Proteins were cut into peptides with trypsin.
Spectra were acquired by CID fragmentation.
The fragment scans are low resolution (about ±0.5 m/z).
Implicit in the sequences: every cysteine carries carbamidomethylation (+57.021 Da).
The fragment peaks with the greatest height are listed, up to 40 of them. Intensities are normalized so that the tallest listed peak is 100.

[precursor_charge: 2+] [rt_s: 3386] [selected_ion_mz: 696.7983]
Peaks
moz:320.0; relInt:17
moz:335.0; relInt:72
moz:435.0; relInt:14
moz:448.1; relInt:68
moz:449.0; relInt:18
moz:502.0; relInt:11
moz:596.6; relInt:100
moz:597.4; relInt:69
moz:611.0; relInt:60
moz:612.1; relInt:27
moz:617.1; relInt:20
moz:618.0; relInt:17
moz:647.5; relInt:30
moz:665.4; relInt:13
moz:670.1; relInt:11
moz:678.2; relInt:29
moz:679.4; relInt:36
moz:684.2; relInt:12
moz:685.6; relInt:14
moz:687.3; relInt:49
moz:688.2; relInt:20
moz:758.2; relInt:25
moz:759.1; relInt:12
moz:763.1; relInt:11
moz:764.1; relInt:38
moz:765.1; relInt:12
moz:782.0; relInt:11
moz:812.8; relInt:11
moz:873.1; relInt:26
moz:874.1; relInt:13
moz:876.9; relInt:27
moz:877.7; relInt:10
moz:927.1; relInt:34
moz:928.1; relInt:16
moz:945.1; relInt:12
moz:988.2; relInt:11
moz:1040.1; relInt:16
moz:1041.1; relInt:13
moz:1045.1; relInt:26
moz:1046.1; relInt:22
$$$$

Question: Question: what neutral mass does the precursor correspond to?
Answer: Mass (neutral) 1391.582 Da, computed as (m/z − 1.00728) × 2.

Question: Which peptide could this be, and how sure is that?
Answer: EAFGDDFYICR, near certain

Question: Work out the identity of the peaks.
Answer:
335.0,y2+
448.1,y3+
611.0,y4+
758.2,y5+
873.1,y6+
988.2,y7+
1045.1,y8+
596.6,y9++
782.0,b7+
945.1,b8+
502.0,b5-H2O+
617.1,b6-H2O+
764.1,b7-H2O+
320.0,a3+
687.3,precursor-H2O++
449.0,y3+ M+1
612.1,y4+ M+1
759.1,y5+ M+1
765.1,b7-H2O+ M+1
874.1,y6+ M+1
1046.1,y8+ M+1

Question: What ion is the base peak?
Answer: m/z 596.6: y9++, the last 9 residues (FGDDFYICR), charge 2+.